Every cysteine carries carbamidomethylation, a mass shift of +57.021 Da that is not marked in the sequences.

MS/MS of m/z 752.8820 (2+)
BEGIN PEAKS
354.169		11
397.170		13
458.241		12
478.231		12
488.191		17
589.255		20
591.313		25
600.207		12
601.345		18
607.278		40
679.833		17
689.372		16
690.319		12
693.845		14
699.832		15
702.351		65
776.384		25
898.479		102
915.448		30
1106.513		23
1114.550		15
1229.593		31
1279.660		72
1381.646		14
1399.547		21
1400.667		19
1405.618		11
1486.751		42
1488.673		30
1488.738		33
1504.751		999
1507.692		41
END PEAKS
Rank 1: FKDSEPAEAGGIQR
Confidence: 85%
Other possibilities: anything else 15%
Elemental formula: C64H101N19O23
Calculated monoisotopic mass: 1503.7318 Da
Intensity explained: 68%
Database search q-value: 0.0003
Protein: Sorting nexin-9 (Snx9, Q91VH2)
Taxon: Mus musculus
Neutral mass: 1503.749 Da
Peptide ends: one end was not made by the enzyme
Fragment assignments:
601.345: y_6
898.479: y_9
1114.550: y_11
1229.593: y_12
478.231: b_4
607.278: b_5
589.255: b_5-H2O
1504.751: parent

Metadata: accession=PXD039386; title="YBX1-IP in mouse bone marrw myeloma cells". Material from Mus musculus was analysed. Sample details: material: bone marrow myeloma cells; treatment: immunoprecipitation with anti-YBX1 antibody; extract: YBX1 immunoprecipitate, in-gel trypsin digest. The protease used was trypsin. Acquisition: CID on Q Exactive HF.